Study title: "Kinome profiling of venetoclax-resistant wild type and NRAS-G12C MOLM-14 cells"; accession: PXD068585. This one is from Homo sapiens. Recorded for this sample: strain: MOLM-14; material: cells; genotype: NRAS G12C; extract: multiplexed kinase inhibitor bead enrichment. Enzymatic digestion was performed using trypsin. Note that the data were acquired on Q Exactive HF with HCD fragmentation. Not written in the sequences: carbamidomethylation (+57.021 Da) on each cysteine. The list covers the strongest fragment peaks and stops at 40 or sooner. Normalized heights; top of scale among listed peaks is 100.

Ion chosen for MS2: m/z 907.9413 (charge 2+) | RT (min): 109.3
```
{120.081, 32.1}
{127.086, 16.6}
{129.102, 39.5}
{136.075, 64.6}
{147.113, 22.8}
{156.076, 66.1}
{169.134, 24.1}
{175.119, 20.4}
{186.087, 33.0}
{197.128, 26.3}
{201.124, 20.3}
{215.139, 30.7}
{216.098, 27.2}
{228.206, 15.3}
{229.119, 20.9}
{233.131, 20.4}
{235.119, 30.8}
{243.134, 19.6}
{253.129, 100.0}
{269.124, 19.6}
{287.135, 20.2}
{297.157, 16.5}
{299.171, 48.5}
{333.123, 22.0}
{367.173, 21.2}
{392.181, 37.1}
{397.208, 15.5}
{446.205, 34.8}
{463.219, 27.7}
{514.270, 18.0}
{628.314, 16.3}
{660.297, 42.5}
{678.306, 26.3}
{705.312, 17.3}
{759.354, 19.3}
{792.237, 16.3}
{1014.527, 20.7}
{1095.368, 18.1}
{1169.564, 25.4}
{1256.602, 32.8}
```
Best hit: LGQM(+15.99)LSIQDDAFINPH (confidence 0.90)
PTMs: oxidation on M4
Elemental formula: C79H123N21O26S
Theoretical neutral mass: 1813.8669 Da
Bonds covered: 7 of 15
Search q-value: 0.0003
Protein: Atypical kinase COQ8A, mitochondrial (COQ8A, Q8NI60)
Position in protein: 277-292
Observed mass: 1813.868 Da
Cleavage: one end was not made by the enzyme
Ions assigned:
y_1 156.076
y_2 253.129
y_3 367.173
y_10 1169.564
y_11 1256.602
b_3 299.171
b_4 446.205
y_2-H2O 235.119
b_6-H2O 628.314
int. GQM(+15.99) 333.123
immonium F 120.081